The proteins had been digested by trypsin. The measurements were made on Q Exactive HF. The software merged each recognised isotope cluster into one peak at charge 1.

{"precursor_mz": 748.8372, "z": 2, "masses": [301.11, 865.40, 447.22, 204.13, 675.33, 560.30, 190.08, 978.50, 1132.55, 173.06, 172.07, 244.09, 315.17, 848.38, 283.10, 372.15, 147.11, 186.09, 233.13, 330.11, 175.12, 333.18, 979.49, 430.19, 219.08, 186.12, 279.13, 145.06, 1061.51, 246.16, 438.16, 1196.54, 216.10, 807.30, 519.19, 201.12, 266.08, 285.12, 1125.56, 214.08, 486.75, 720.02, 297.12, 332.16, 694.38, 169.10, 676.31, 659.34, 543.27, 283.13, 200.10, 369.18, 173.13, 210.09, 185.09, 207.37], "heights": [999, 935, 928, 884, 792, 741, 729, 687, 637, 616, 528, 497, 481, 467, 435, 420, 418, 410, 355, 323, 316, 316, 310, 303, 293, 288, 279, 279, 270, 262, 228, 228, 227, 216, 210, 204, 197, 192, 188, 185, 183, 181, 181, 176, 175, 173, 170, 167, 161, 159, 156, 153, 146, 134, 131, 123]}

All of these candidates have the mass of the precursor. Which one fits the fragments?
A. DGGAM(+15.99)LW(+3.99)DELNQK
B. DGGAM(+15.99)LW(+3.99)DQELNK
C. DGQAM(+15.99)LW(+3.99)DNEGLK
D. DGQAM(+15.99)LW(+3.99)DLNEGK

Candidate D.

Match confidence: 90%
Explained peaks: y1 at 147.11 | y2 at 204.13 | y3 at 333.18 | y4 at 447.22 | y5 at 560.30 | y6 at 675.33 | y7 at 865.40 | y8 at 978.50 | b2 at 173.06 | b3 at 301.11 | b4 at 372.15 | b5 at 519.19 | y2-H2O at 186.12 | y3-H2O at 315.17 | y4-NH3 at 430.19 | y5-NH3 at 543.27 | y7-NH3 at 848.38 | b3-H2O at 283.10 | a2 at 145.06 | int. GQ at 186.09 | int. QA at 200.10 | int. NE-CO at 216.10 | int. AM(+15.99) at 219.08 | int. NE at 244.09 | int. AM(+15.99)L at 332.16